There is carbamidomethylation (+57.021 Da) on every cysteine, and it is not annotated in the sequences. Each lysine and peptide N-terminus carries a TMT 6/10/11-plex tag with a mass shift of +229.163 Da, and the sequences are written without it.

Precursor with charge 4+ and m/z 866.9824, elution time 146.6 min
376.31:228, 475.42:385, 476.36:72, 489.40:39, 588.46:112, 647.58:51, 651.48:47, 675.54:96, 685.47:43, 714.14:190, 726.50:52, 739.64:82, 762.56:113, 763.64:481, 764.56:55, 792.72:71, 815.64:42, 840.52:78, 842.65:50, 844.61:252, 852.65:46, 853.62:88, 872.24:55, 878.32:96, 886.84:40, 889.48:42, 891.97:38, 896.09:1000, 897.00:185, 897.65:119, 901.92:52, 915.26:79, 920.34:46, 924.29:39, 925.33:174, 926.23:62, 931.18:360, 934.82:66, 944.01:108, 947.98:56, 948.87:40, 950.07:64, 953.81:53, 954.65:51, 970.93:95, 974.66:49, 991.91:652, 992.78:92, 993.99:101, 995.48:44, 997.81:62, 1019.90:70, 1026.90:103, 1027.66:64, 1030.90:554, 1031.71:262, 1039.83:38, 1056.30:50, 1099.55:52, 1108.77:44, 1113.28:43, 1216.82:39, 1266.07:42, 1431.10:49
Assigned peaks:
y1 +K 376.31
y2 +V 475.42
y3 +L 588.46
y4 +S 675.54
y5 +S 762.56
b10^2 714.14
b16^2 1026.90
b17^2 +Y 1108.77
b19^2 +SE 1216.82
y6-18 815.64
b11^2 or y12^2 763.64
y16^2 or b15^2 970.93
y2 M+1 476.36
Call: VNSEQEHFLIVPFGLLYSEVTASSLVK (90%)
Modified residues: only the fixed ones
Elemental formula: C155[13C]8H256N34[15N]2O46
Error: -0.1 ppm
Cleavages seen: 9 of 26
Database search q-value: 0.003
From protein: Alpha-adducin (ADD1, P35611)
Residues whose order the peaks leave open: V1-I10, V11-L16, S18-E19, V20-A22

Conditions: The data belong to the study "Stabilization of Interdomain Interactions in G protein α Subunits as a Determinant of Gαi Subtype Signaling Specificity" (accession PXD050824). Species of origin: Homo sapiens. The proteins were cleaved with trypsin. Instrument used: Orbitrap Fusion. Fragmentation used: CID. Fragment tolerance: 0.5 m/z.